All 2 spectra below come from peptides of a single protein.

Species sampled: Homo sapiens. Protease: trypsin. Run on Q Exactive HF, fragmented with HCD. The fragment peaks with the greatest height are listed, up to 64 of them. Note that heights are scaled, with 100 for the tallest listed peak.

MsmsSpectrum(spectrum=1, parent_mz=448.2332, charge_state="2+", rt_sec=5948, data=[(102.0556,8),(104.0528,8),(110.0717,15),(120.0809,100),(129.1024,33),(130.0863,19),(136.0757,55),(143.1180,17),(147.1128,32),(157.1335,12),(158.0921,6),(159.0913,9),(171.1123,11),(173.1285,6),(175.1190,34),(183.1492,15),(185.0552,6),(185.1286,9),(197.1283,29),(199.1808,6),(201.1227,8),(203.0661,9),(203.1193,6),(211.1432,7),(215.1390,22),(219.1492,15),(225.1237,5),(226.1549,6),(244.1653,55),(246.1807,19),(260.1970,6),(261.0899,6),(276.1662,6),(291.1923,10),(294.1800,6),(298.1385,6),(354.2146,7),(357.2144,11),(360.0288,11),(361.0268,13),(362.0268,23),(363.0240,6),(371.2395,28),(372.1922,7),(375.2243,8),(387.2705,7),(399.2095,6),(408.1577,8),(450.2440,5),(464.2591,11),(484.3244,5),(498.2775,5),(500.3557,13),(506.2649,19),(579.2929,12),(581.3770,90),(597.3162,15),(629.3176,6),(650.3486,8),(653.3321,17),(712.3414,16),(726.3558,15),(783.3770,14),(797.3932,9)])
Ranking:
1. ELFMEVK: near certain
Peaks accounted for:
- y1, 147.1128
- y2, 246.1807
- y3, 375.2243
- y4, 506.2649
- y5, 653.3321
- y1-H2O, 129.1024
- y1-NH3, 130.0863
- y3-H2O, 357.2144
- b2-H2O, 225.1237
- b3-H2O, 372.1922
- a1, 102.0556
- a2, 215.1390
- int. FME, 408.1577
- M immonium, 104.0528
- F immonium, 120.0809

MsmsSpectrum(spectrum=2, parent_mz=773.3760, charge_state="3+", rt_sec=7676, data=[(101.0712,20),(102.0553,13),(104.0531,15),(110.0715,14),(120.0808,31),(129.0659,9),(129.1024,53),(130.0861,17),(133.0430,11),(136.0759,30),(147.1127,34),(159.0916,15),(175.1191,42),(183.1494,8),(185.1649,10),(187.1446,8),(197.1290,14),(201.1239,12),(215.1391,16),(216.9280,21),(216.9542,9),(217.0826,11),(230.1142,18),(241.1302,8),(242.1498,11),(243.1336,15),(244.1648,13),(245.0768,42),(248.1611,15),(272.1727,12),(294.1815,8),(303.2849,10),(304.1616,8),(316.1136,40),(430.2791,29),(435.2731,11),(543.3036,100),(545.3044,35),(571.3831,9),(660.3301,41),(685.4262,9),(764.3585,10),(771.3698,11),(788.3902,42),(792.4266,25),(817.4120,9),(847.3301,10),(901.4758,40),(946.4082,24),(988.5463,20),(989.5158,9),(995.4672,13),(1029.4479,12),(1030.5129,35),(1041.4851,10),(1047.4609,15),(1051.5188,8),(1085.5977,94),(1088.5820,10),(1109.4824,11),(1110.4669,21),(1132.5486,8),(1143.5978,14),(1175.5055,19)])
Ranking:
1. GAGMTEHYVTQLELQDLQER: near certain
Peaks accounted for:
- y1, 175.1191
- y2, 304.1616
- y4, 545.3044
- y5, 660.3301
- y6, 788.3902
- y7, 901.4758
- y8, 1030.5129
- y9, 1143.5978
- b2, 129.0659
- b9, 946.4082
- b10, 1047.4609
- b11, 1175.5055
- y6-NH3, 771.3698
- b10-H2O, 1029.4479
- a2, 101.0712
- E immonium, 102.0553
- M immonium, 104.0531
- H immonium, 110.0715
- Y immonium, 136.0759

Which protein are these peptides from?
Nesprin-1 (SYNE1, Q8NF91).